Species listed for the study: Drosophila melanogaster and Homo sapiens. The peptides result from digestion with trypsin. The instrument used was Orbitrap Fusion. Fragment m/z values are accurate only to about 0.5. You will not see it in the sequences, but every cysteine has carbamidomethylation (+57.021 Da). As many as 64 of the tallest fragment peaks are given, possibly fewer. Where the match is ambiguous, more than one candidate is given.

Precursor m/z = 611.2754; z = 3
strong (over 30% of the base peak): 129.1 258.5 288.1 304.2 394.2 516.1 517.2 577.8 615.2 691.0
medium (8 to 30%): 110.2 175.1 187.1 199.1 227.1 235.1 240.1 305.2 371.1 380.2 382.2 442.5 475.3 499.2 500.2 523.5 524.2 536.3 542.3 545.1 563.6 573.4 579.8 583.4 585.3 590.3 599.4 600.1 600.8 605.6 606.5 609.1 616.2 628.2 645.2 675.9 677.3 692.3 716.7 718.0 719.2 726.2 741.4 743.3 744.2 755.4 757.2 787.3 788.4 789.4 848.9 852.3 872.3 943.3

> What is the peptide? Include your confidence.
QMQKEEDAEQVPDER - 0.99

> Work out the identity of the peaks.
175.1: y1
258.5: b4^2 or y4^2
304.2: y2
516.1: y4 or b4
536.3: b9-18^2
545.1: b9^2
615.2: y5
616.2: y5 isotope
628.2: b5-17
645.2: b5
743.3: y6
744.2: y6 isotope
757.2: b6-17
787.3: y13^2
852.3: y14^2
872.3: y7
943.3: y8 or b8-17

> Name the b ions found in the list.
b5 and b9.

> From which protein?
Tumor-supressor protein (l(3)mbt, O76931, Drosophila melanogaster), residues 1247 to 1261.

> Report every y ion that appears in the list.
y1, y2, y5, y6, y7, y13 and y14.

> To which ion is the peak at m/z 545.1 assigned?
Ion b9^2 is the peak at m/z 545.1: the first 9 residues (QMQKEEDAE), charge 2+.